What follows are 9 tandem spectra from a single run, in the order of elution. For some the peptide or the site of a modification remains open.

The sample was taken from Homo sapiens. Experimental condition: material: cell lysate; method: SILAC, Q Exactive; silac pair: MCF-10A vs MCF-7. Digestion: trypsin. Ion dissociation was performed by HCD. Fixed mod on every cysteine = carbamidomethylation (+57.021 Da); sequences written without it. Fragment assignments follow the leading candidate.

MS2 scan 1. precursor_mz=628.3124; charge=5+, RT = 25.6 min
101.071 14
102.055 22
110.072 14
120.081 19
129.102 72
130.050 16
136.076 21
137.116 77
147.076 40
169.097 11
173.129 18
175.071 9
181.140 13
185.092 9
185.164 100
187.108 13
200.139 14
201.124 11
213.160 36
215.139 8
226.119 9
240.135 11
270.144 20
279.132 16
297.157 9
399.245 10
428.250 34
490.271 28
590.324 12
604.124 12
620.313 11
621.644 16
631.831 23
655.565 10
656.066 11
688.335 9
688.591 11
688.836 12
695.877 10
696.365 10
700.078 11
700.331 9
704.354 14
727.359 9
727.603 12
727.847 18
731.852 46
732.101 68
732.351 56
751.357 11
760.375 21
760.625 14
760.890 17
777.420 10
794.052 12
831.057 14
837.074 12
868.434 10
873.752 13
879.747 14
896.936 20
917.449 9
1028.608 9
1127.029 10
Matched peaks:
- y7 2+, 490.271
- y10 2+ +GPE, 631.831
- y11 2+ +K, 695.877
- y14 2+ +SEE, 868.434
- y15 2+ +G, 896.936
- y19 3+, 751.357
- y20 3+ +K, 794.052
- y22 3+ +EQ, 879.747
- y23 3+ +I, 917.449
- b2 +VL, 213.160
- y1-H2O, 129.102
- a2, 185.164
- imm. Q, 101.071
- imm. E, 102.055
- imm. Y, 136.076
Sequences that fit:
* VLSSIEQKSNEEGSEEKGPEVREYREK at M+1 (prob. 0.75)
* VLSSIEQKSN[Deamidated]EEGSEEKGPEVREYREK (prob. 0.10)
Protein's organism: Homo sapiens
Observed mass: 3136.526 Da (M+1 peak)

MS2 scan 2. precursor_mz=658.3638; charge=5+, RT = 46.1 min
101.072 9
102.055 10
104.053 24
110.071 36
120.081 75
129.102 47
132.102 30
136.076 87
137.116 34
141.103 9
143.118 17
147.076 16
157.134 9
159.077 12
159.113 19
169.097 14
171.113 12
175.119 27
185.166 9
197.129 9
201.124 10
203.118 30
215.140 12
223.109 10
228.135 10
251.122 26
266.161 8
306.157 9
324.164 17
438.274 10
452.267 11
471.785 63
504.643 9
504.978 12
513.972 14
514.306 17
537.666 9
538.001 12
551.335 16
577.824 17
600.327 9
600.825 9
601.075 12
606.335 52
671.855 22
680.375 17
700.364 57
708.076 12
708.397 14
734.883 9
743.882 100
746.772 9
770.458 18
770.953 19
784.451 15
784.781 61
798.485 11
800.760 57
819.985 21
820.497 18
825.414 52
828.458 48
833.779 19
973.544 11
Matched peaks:
- y1 +R, 175.119
- y7 2+, 471.785
- y9 2+ +PD, 577.824
- y10 2+ +G, 606.335
- y11 2+ +M, 671.855
- y12 2+ +G, 700.364
- y13 2+ +S, 743.882
- y14 2+ +Y, 825.414
- b3 +SVH, 324.164
- b4 +K, 452.267
- b5 +V, 551.335
- b6 +E, 680.375
- b14 2+, 770.458
- b14 3+, 513.972
- b15 2+ +V, 819.985
- b18 2+ +YSG, 973.544
- y13-H2O 2+, 734.883
- b2-H2O, 169.097
- b3-H2O, 306.157
- a2, 159.113
- int(IG-CO), 143.118
- int(IG), 171.113
- int(IT-H2O), 197.129
- int(IT), 215.140
- int(HK), 266.161
- imm. E, 102.055
- imm. M, 104.053
- imm. H, 110.071
- imm. Y, 136.076
- b14 3+ iso1, 514.306
- b14 2+ iso1, 770.953
Sequences that fit:
* SVHKVEPITKHIGLVYSGMGPDYRVLVHR (prob. 0.90)
PTMs: none
Precursor mass error: +2.0 ppm
Matched intensity: 55%
Protein's organism: Homo sapiens
Observed mass: 3286.783 Da
Order not fixed by the main ion series: S1-H3, P7-L14, P21-D22, Y23-H28

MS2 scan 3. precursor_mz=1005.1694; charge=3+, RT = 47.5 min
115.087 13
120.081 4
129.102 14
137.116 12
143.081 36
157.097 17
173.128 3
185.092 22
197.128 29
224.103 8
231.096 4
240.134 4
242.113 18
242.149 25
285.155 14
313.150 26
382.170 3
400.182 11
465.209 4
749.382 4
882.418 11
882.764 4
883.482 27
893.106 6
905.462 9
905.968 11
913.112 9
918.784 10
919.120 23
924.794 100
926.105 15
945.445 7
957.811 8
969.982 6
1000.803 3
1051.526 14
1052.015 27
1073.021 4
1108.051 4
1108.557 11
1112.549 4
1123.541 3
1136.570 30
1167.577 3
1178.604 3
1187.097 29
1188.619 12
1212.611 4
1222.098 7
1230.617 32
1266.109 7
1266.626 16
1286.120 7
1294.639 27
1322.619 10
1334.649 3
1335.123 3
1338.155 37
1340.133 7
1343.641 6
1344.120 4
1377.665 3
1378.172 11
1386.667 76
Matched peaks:
- y7, 883.482
- y9 +ND, 1112.549
- y15 2+, 905.462
- y16 2+ +E, 969.982
- y17 2+ +Y, 1051.526
- y18 2+ +I, 1108.051
- y19 2+ +G, 1136.570
- y20 2+ +T, 1187.097
- y21 2+ +S, 1230.617
- y22 2+ +A, 1266.109
- y23 2+ +G, 1294.639
- y24 2+ +S, 1338.155
- y25 2+ +P, 1386.667
- y25 3+, 924.794
- y26 3+ +V, 957.811
- b2 +AA, 143.081
- b3 +V, 242.149
- y1-H2O, 129.102
- y21-NH3 2+, 1222.098
- y23-NH3 2+, 1286.120
- y25-H2O 2+, 1377.665
- y25-NH3 2+, 1378.172
- a2, 115.087
- int(PS-CO), 157.097
- int(PS), 185.092
- int(VP), 197.128
- int(PSG-H2O), 224.103
- int(PSG), 242.113
- int(PSGA), 313.150
- int(PSGAS), 400.182
- y15 2+ iso1, 905.968
Sequences that fit:
* AAVPSGASTGIYEALELRDNDKTRYMGK (prob. 0.99)
PTMs: none
Precursor mass error: -3.7 ppm
Matched intensity: 72%
Protein's organism: Homo sapiens
Observed mass: 3012.486 Da
Order not fixed by the main ion series: A14-D19, N20-D21, K22-K28

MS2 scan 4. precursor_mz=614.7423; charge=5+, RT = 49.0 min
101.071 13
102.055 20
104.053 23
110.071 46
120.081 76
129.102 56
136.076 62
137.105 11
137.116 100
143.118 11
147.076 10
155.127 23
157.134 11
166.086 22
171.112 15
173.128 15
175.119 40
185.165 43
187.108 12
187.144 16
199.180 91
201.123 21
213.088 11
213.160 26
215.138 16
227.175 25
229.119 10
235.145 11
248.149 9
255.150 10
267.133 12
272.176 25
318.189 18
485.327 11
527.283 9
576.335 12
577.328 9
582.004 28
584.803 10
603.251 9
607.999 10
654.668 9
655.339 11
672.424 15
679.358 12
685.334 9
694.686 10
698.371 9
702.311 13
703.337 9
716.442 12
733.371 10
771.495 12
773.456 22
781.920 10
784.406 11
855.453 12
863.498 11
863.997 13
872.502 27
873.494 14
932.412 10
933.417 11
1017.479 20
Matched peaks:
- y1 +R, 175.119
- y8 2+, 485.327
- y13 2+, 773.456
- y15 2+ +PT, 872.502
- y15 3+, 582.004
- b2 +LI, 227.175
- y15-H2O 2+, 863.498
- a2, 199.180
- imm. Q, 101.071
- imm. M, 104.053
- imm. F, 120.081
- y15-H2O 2+ iso1, 863.997
Sequences that fit:
* LIGDAAKNQVAMNPTNTVFDAKRLIGRR (prob. 0.60)
Observed mass: 3068.675 Da

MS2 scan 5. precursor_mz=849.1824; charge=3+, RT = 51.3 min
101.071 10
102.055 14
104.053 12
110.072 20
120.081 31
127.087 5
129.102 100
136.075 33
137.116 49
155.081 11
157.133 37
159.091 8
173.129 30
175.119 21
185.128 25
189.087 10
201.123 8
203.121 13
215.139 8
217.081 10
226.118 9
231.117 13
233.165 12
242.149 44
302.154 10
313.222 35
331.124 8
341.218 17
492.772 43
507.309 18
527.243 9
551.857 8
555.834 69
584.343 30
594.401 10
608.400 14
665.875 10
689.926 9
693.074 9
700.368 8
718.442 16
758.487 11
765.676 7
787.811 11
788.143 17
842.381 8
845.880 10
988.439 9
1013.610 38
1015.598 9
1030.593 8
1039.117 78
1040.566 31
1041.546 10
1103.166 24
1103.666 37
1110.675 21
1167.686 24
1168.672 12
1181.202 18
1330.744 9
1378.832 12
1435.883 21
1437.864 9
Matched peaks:
- y1 +R, 175.119
- y7, 758.487
- y10 +PGT, 1013.610
- y10 2+, 507.309
- y11 2+ +P, 555.834
- y12 +G, 1167.686
- y12 2+, 584.343
- y13 +Y, 1330.744
- y13 2+, 665.875
- y20 2+, 1039.117
- y21 2+ +K, 1103.166
- y23 2+ +GV, 1181.202
- y23 3+, 787.811
- b2 +AI, 185.128
- b3 +G, 242.149
- b4 +V, 341.218
- b11 2+, 551.857
- b12 2+ +L, 608.400
- b13 2+ +Y, 689.926
- b14 +G, 1435.883
- b14 2+, 718.442
- y20-NH3 2+, 1030.593
- a2, 157.133
- a4, 313.222
- int(GP-CO), 127.087
- int(GP), 155.081
- int(TL), 215.139
- imm. Y, 136.075
- y23 3+ iso1, 788.143
- y21 2+ iso1, 1103.666
Sequences that fit:
* AIGVKPPRGILLYGPPGTGKTLIAR (prob. 0.90)
PTMs: none
Precursor mass error: -0.6 ppm
Matched intensity: 55%
Protein's organism: Homo sapiens
Observed mass: 2544.525 Da
Order not fixed by the main ion series: A1-I2, P6-L11, P16-T18, G19-A24

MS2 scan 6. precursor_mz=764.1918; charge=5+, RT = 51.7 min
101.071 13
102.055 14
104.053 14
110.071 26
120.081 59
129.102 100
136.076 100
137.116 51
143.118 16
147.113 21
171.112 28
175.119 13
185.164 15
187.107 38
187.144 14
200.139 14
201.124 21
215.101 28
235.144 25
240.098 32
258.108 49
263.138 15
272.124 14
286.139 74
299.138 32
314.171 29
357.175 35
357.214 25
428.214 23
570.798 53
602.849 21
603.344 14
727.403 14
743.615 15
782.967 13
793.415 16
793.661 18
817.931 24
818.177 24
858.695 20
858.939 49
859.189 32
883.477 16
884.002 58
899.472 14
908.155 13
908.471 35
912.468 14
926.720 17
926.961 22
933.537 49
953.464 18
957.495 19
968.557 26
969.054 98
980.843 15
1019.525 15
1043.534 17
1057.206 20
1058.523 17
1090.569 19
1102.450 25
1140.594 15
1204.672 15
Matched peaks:
- y1 +K, 147.113
- y11, 1204.672
- y11 2+, 602.849
- y26 3+, 908.471
- y27 3+ +F, 957.495
- y29 3+ +DA, 1019.525
- y31 3+ +VN, 1090.569
- b2 +LG, 171.112
- b3 +D, 286.139
- y1-H2O, 129.102
- a2, 143.118
- int(GDV), 272.124
- imm. Q, 101.071
- imm. M, 104.053
- imm. H, 110.071
- imm. F, 120.081
- imm. Y, 136.076
Sequences that fit:
* LGDVYVNDAFGTAHRAHSSMVGVN[Deamidated]LPQKAGGFLMKK (prob. 0.25)
* LGDVYVN[Deamidated]DAFGTAHRAHSSMVGVNLPQKAGGFLMKK (prob. 0.25)
Same sequence; the site is what is uncertain.
Observed mass: 3815.923 Da

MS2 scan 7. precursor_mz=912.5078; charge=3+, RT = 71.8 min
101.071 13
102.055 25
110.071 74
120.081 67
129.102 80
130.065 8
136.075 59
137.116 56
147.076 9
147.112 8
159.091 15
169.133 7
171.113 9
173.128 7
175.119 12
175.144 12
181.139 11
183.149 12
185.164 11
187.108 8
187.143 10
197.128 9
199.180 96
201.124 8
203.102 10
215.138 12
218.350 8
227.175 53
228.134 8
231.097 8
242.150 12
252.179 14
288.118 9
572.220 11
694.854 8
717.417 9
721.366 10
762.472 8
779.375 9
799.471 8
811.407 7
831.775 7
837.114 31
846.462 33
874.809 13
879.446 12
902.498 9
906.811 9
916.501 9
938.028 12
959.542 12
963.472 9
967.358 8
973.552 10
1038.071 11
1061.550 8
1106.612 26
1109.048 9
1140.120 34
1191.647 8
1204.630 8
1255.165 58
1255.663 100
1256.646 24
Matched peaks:
- y1 +R, 175.119
- y6, 717.417
- y7 +E, 846.462
- y8 +L, 959.542
- y9 +F, 1106.612
- y15 2+, 902.498
- y16 2+ +A, 938.028
- y17 2+ +A, 973.552
- y18 2+ +E, 1038.071
- y20 2+ +GF, 1140.120
- y21 2+ +E, 1204.630
- y22 2+ +T, 1255.165
- y22 3+, 837.114
- y23 3+ +I, 874.809
- b2 +II, 227.175
- a2, 199.180
- precursor-NH3 3+, 906.811
- int(TEG), 288.118
- imm. Q, 101.071
- imm. E, 102.055
- imm. F, 120.081
- y22 2+ iso1, 1255.663
Sequences that fit:
* IITEGFEAAKEKALQFLEEVKVSR (prob. 0.90)
PTMs: none
Precursor mass error: +4.0 ppm
Matched intensity: 50%
Protein's organism: Homo sapiens
Observed mass: 2734.502 Da
Order not fixed by the main ion series: G5-F6, K10-Q15, E19-S23

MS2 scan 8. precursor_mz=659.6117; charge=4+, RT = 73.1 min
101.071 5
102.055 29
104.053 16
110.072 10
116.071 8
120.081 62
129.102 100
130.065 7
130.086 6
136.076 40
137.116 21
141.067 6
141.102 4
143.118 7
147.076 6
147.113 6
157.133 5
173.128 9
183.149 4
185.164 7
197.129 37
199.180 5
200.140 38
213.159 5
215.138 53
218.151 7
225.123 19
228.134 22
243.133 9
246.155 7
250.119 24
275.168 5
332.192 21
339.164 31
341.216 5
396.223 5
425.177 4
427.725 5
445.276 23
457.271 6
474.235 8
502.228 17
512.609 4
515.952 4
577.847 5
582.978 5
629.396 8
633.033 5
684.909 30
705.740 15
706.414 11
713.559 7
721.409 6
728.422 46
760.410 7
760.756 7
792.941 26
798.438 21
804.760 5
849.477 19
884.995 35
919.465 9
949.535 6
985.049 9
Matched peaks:
- y1 +K, 147.113
- y2 +A, 218.151
- y3 +G, 275.168
- y4 +G, 332.192
- y5 +L, 445.276
- y7 +AI, 629.396
- y13 2+, 684.909
- y14 2+ +S, 728.422
- y15 2+ +E, 792.941
- y16 2+ +L, 849.477
- y17 2+ +A, 884.995
- y18 3+ +K, 633.033
- y20 3+ +FA, 705.740
- b2 +EL, 243.133
- y1-H2O, 129.102
- y1-NH3, 130.086
- y2-H2O, 200.140
- b2-H2O, 225.123
- b3-H2O, 339.164
- b4-H2O, 502.228
- b8-H2O, 919.465
- a1, 102.055
- a2, 215.138
- int(LN), 228.134
- int(ILGG), 341.216
- imm. F, 120.081
- imm. Y, 136.076
Sequences that fit:
* ELNYFAKALESPERPFLAILGGAK at M+1 (prob. 0.90)
PTMs: none
Matched intensity: 68%
Protein's organism: Homo sapiens
Observed mass: 2634.418 Da (M+1 peak)
Order not fixed by the main ion series: E1-L2, N3-Y4, F5-A6, P12-L17, A18-I19

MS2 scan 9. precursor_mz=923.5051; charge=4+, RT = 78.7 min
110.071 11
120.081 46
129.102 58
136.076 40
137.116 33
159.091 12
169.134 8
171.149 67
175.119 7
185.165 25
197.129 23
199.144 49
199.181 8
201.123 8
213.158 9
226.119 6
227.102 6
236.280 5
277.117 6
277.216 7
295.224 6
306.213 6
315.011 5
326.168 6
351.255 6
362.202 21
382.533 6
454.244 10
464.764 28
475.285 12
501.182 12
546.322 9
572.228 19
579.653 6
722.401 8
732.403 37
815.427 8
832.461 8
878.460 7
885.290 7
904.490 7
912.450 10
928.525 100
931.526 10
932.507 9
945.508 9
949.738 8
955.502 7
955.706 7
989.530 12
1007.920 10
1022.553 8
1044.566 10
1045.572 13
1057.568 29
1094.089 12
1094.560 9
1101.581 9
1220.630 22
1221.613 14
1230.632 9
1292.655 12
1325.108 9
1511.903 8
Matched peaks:
- y4, 362.202
- y5 +I, 475.285
- y6 +A, 546.322
- y7 +W, 732.403
- y9 +PV, 928.525
- y9 2+, 464.764
- y10 +E, 1057.568
- y11 +Y, 1220.630
- b2 +VV, 199.144
- b7, 832.461
- b8 +V, 931.526
- b13 2+, 722.401
- b18 2+, 1044.566
- b19 2+ +V, 1094.089
- y1-H2O, 129.102
- b7-NH3, 815.427
- a2, 171.149
- int(PV-CO), 169.134
- int(VI-CO), 185.165
- int(PV), 197.129
- int(VI), 213.158
- int(EP), 227.102
- int(FE), 277.117
- int(EPV), 326.168
- int(PVWA), 454.244
- imm. F, 120.081
- imm. Y, 136.076
- imm. W, 159.091
Sequences that fit:
* VVFEQTKVIADNVKDWSKVVLAYEPVWAIGTGK at M+1 (prob. 0.90)
PTMs: none
Matched intensity: 67%
Protein's organism: Homo sapiens
Observed mass: 3689.991 Da (M+1 peak)
Order not fixed by the main ion series: F3-K7, I9-V13, K14-K18, V20-A22, P25-V26, G30-K33